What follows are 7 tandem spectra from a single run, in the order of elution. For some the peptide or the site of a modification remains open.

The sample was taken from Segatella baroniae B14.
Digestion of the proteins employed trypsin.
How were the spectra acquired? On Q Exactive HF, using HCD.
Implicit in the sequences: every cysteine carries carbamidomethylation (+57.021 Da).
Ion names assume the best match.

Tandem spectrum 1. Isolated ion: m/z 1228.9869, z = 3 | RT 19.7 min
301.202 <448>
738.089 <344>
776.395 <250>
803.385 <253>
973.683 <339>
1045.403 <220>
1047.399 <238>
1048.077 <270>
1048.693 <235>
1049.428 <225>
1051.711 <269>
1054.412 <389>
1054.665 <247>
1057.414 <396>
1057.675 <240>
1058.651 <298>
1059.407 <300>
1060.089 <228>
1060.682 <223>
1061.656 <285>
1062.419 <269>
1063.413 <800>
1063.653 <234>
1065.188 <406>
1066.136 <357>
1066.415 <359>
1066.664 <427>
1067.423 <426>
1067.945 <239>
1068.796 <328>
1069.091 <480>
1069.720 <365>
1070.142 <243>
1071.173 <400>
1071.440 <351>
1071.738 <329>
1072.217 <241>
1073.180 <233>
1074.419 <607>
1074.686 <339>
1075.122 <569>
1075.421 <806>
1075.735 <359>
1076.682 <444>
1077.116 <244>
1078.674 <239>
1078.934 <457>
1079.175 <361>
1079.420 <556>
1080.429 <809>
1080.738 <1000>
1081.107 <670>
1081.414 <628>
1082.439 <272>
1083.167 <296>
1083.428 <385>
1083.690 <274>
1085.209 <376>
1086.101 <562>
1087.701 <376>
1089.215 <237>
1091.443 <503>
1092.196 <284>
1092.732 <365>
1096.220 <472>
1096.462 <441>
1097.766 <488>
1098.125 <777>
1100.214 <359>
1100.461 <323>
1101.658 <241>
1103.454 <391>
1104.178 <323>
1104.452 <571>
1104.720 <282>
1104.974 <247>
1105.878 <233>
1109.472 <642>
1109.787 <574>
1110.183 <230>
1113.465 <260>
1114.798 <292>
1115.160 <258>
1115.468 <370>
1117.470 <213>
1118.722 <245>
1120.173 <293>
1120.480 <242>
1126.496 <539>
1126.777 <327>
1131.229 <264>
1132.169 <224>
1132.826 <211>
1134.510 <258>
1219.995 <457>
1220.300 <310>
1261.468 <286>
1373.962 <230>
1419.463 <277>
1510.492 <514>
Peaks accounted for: no ion series assigned
Candidate peptides: unknown
Measured neutral mass: 3683.939 Da

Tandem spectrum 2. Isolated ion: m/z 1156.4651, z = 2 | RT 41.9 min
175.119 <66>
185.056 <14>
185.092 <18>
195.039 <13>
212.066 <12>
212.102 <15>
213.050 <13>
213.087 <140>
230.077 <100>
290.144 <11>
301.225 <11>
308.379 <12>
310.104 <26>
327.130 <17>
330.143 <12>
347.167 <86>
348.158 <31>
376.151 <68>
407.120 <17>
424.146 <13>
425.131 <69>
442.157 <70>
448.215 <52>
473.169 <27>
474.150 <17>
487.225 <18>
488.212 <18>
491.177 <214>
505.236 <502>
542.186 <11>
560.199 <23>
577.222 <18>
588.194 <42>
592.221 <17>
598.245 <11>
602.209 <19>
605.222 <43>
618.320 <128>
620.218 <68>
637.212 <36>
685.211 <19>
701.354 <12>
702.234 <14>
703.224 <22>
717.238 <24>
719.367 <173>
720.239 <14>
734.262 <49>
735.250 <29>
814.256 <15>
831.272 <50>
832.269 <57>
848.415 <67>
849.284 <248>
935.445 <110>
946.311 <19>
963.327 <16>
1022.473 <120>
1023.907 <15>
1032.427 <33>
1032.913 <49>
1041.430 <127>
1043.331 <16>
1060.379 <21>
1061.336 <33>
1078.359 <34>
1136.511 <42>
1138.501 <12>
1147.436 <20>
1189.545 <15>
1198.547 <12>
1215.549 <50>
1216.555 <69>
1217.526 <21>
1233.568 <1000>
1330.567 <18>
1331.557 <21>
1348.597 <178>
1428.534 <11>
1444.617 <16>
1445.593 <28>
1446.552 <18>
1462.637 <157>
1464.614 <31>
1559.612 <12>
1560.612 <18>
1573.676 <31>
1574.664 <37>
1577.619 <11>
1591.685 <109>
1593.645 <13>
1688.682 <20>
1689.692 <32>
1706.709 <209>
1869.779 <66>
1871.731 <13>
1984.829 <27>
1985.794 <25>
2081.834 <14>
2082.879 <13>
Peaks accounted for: no ion series assigned
Candidate peptides: no confident match
Measured neutral mass: 2310.916 Da

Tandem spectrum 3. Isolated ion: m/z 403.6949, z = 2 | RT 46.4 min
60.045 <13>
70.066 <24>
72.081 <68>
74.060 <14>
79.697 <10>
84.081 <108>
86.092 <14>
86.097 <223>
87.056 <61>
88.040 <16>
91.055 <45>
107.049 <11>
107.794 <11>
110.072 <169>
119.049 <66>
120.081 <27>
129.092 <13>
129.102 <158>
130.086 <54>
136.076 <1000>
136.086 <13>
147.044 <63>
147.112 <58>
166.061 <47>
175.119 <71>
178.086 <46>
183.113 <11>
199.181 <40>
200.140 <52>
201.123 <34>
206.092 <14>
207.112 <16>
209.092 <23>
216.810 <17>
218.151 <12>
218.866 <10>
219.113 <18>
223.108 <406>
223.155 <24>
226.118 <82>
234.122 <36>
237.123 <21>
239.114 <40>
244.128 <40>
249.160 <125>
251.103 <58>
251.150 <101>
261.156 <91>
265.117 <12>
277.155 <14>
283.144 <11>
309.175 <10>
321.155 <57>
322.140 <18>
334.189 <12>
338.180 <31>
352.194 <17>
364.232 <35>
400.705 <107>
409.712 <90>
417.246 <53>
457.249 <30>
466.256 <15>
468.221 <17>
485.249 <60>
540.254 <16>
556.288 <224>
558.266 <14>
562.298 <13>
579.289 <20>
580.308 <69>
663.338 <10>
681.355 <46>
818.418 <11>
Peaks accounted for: no ion series assigned
Candidate peptides: unassigned
Measured neutral mass: 805.375 Da

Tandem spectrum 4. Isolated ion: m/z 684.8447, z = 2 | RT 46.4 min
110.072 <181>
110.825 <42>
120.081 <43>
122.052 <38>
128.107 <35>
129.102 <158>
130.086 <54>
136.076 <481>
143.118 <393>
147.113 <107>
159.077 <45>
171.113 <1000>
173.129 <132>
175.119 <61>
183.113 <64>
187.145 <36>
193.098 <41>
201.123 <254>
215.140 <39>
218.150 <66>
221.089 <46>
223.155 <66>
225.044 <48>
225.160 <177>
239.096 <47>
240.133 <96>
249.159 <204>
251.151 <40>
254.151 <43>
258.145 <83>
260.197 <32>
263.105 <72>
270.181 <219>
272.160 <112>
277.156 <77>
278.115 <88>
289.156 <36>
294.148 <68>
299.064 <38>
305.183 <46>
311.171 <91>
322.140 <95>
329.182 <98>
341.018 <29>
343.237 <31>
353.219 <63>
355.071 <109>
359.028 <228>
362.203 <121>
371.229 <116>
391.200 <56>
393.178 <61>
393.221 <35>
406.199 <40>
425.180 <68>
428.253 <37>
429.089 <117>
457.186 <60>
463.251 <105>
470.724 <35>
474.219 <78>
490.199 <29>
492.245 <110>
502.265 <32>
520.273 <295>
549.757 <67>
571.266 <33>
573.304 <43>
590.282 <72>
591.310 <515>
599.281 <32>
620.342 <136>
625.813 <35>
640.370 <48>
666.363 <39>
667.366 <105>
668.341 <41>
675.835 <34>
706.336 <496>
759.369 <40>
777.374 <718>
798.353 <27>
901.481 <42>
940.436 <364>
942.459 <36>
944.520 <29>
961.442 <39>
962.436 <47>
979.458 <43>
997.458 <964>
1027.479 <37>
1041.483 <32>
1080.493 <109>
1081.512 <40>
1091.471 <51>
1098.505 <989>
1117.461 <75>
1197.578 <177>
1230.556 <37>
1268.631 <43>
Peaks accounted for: no ion series assigned
Candidate peptides: no confident match
Measured neutral mass: 1367.675 Da
Seems to contain ions of: VAVTGYADAGTGSAK [z=2] - y1 147.113, b2 171.113, y2 218.150, b3 270.181, y3 305.183, y4 362.203, b4 371.229, b5 428.253, y5 463.251, y6 520.273, b6 591.310, y8 706.336, b8 777.374, y10 940.436, y11 997.458, y12 1098.505, y13 1197.578

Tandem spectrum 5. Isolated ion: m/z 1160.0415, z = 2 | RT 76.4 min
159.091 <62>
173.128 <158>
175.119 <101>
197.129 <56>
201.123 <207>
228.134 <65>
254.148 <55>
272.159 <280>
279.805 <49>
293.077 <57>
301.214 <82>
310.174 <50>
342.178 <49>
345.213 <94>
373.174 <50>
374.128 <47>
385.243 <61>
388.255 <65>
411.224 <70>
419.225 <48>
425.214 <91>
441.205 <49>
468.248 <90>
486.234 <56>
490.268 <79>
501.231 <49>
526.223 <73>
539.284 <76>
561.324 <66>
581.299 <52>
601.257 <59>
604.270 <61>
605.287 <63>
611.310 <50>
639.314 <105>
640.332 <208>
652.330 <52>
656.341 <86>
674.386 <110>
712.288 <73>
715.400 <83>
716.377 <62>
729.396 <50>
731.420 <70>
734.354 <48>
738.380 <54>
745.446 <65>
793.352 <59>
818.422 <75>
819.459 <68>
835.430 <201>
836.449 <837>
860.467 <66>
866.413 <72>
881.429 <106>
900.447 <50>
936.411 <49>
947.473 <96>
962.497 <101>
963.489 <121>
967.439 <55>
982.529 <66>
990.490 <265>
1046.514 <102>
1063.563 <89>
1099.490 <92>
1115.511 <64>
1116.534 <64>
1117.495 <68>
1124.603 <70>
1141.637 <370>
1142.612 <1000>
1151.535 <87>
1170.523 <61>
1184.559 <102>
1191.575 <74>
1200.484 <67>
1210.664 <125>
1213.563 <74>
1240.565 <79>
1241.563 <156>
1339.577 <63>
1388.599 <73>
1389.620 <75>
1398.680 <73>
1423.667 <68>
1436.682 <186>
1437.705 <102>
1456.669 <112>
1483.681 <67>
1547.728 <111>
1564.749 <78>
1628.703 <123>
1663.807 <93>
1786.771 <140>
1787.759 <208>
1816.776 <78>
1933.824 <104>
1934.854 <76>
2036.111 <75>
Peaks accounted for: no ion series assigned
Candidate peptides: no peptide assigned
Measured neutral mass: 2318.068 Da

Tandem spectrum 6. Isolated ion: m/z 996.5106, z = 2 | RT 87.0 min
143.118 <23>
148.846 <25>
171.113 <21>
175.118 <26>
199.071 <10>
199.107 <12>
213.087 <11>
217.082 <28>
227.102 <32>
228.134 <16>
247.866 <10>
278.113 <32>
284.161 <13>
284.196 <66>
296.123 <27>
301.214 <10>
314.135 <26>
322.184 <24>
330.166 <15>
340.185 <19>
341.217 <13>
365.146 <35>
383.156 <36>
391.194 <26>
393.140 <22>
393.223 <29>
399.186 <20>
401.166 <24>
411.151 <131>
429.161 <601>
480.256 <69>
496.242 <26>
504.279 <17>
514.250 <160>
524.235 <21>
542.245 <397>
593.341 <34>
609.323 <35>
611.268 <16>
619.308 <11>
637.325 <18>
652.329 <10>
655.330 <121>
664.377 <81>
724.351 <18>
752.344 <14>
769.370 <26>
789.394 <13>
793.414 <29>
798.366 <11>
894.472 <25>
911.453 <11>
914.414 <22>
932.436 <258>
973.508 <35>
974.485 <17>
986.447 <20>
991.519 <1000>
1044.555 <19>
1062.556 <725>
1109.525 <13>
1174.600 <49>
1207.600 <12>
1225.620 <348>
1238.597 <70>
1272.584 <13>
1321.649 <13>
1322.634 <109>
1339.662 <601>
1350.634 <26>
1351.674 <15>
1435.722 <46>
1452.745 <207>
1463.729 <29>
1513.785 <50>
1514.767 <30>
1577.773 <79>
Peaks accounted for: y6 798.366, y7 911.453, y10 1238.597, y11 1351.674, y13 1577.773, y13(2+) 789.394, b2 171.113, b3 284.196, y10-CH4SO 1174.600, y13-CH4SO 1513.785, b13-H2O 1452.745, a2 143.118
Candidate peptides:
#1 GILMPELPTELFEEM[+15.9949]VK - likely, 70%
Measured neutral mass: 1991.007 Da

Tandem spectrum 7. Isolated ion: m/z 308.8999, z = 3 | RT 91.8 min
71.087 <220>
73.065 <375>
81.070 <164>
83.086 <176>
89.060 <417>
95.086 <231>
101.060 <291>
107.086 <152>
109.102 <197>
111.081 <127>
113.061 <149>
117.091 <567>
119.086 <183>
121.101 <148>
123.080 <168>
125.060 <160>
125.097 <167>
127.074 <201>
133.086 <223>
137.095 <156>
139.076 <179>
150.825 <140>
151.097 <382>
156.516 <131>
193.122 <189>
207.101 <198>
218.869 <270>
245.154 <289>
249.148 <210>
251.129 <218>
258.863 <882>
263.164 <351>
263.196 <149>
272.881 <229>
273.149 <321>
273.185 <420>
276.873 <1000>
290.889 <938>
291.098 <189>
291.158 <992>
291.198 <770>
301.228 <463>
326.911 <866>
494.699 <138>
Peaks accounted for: no ion series assigned
Candidate peptides: none found
Measured neutral mass: 923.678 Da